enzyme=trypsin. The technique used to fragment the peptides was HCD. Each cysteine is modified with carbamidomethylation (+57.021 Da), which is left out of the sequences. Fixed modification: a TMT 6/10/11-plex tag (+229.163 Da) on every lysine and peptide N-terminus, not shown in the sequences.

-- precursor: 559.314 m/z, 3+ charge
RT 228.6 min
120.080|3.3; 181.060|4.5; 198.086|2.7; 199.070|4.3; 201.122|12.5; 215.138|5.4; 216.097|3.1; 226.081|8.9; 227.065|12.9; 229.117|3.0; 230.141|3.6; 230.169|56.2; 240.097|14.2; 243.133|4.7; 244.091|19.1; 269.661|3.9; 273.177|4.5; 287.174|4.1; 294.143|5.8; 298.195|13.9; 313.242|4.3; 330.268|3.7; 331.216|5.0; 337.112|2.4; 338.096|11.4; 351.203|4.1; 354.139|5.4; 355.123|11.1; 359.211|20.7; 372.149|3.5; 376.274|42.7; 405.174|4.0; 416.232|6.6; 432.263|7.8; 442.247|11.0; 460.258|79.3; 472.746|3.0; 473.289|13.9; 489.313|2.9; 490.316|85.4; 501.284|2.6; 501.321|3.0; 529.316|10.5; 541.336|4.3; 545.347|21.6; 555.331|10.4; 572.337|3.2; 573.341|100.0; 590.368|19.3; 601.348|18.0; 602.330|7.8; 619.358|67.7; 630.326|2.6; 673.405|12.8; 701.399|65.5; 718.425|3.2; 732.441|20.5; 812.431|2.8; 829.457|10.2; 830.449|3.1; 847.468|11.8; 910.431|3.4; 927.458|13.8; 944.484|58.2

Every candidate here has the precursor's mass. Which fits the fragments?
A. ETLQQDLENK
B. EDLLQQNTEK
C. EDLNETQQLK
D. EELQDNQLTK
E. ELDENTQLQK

Answer: A, ETLQQDLENK.

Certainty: 0.99
Marked peaks:
b3	573.341
y2	490.316
b2	460.258
y3	619.358
b4	701.399
b6	944.484
intact tag	230.169
y1	376.274
a3	545.347
b1	359.211
y4	732.441
int QD	244.091
y3-H2O	601.348
y2-NH3	473.289
b6-NH3	927.458
a4	673.405
int DL-CO	201.122
y5	847.468
b2-H2O	442.247
b3-H2O	555.331
b5	829.457
y3-NH3	602.330
a2	432.263
int TL	215.138
a1	331.216
int LE	243.133
int QQD	372.149
y5-NH3	830.449
int QD-CO	216.097
int DL	229.117
b5-NH3	812.431